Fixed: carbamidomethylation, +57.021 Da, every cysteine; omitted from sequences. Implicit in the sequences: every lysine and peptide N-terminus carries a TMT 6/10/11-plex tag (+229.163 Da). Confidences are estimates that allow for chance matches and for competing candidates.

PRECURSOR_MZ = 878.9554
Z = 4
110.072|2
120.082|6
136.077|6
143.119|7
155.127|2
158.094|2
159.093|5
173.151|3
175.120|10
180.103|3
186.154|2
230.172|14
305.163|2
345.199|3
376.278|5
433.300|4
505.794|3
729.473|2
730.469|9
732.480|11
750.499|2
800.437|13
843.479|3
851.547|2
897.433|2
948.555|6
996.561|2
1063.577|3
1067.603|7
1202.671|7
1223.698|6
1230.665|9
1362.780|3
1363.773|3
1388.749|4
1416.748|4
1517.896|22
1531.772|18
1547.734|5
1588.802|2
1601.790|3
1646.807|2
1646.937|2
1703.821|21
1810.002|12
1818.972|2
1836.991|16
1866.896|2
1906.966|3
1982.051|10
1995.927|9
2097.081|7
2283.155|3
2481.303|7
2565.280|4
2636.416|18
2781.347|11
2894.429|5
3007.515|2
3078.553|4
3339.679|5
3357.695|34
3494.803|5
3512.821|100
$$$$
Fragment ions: 120.082 imm. F; 136.077 imm. Y; 158.094 y1-17; 159.093 imm. W; 175.120 y1; 230.172 whole tag; 305.163 y2-17; 505.794 b4^2; 732.480 y6; 750.499 b2; 851.547 a3; 948.555 y8; 1063.577 y9; 1067.603 b5; 1202.671 a6; 1230.665 b6; 1388.749 a7; 1416.748 b7; 1517.896 y11; 1531.772 b8; 1588.802 b9; 1646.937 y12; 1703.821 b10; 1810.002 y13; 1866.896 b11; 1982.051 y15; 1995.927 b12; 2097.081 y16; 2283.155 y17; 2565.280 b15; 2781.347 b17; 2894.429 b18; 3007.515 b19; 3078.553 b20; 3512.821 prec
Top candidate: YKEMGYWDGDYEPKDTDLLALFR
Estimated probability: 99%
Not ruled out: none found
Molecular formula: C154[13C]12H245N32[15N]3O46S | Precursor mass error: -0.5 ppm | Intensity explained: 66% | Backbone bonds with an ion: 17 of 22 | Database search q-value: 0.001 | Measured neutral mass: 3511.792 Da | Residues the ladder does not order: Y1-K2, E3-M4, P13-K14, T16-D17, L21-F22

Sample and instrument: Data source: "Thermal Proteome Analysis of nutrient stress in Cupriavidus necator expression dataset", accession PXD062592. Taxon: Cupriavidus necator H16. Sample conditions: strain: H16; material: cells. Proteolytic enzyme: trypsin. Spectra from Q Exactive. Fragment peaks have been charge-reduced to 1+ wherever their charge could be determined.